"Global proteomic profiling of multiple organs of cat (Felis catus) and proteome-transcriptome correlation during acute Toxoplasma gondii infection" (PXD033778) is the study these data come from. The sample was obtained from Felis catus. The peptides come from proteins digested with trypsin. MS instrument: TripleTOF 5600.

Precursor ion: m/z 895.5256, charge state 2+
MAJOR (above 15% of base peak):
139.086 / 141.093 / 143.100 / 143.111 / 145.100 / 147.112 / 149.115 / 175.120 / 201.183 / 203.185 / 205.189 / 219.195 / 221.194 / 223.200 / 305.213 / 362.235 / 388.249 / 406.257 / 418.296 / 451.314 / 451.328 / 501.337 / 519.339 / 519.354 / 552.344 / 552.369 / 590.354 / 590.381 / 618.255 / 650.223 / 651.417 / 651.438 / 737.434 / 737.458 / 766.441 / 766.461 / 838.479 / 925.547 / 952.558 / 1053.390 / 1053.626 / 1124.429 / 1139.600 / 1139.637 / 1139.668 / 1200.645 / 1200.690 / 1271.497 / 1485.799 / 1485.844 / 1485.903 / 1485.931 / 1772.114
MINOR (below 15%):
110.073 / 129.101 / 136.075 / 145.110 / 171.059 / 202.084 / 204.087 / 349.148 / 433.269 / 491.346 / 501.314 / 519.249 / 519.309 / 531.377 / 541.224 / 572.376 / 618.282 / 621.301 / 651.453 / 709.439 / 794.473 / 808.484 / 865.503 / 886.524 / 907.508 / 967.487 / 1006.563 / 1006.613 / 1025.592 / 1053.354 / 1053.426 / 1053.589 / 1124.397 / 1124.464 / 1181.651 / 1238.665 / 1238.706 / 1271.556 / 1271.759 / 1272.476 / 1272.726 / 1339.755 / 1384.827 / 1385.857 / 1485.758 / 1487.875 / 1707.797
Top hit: [+304.2054]-TLAFTSVDVTK[+304.2054]
Match confidence: 0.99
Close rivals: nothing close
PTMs: an iTRAQ 8-plex tag on the N-terminus and an iTRAQ 8-plex tag on K11; Error: -4.5 ppm; Share of listed intensity explained: 28%; Bonds covered: 10 of 10; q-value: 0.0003; From protein: Thioesterase domain-containing protein (ACOT13, A0ABI7ZDU6); Protein positions: 112-122; Observed mass: 1789.037 Da; Residues the ladder does not order: none
Peak labels:
intact tag	305.213
b1	406.257
y5++	433.269
y1	451.314
a2	491.346
b2-H2O	501.337
b2	519.339
y2	552.369
b3-H2O	572.376
b3	590.381
y3	651.438
b4	737.458
y4	766.461
precursor-H2O++	886.524
b6-H2O	907.508
b6	925.547
y6	952.558
y7	1053.626
b8	1139.637
y8	1200.690
b9	1238.706
b10	1339.755
y10	1384.827